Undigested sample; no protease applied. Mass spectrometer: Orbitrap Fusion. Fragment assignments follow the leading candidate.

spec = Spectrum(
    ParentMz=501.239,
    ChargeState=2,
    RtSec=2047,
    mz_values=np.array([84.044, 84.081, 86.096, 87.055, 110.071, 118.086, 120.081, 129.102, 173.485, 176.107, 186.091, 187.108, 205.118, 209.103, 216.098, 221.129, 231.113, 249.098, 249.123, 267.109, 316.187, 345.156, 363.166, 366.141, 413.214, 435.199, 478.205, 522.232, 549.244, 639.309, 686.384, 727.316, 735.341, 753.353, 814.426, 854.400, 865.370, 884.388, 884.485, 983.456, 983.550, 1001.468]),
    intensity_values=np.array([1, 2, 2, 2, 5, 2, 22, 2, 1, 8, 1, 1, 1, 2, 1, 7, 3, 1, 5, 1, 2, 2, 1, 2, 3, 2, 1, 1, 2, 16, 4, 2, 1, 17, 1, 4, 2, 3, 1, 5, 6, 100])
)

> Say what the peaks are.
- y1 +V, 118.09
- y2 +S, 205.12
- y4 +HA, 413.21
- y6 +PE, 639.31
- y7 +N, 753.35
- y8 +T, 854.40
- b2 +FT, 249.12
- b3 +N, 363.17
- b8, 884.39
- y2-H2O, 187.11
- y7-H2O, 735.34
- b2-H2O, 231.11
- b3-H2O, 345.16
- a2, 221.13
- precursor, 1001.47
- internal PEHA, 435.20
- internal NPEH, 478.21
- internal PEHAS, 522.23
- E-H2O immonium, 84.04
- N immonium, 87.06
- H immonium, 110.07
- F immonium, 120.08

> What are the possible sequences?
FTNPEHASV
Posterior probability: 99%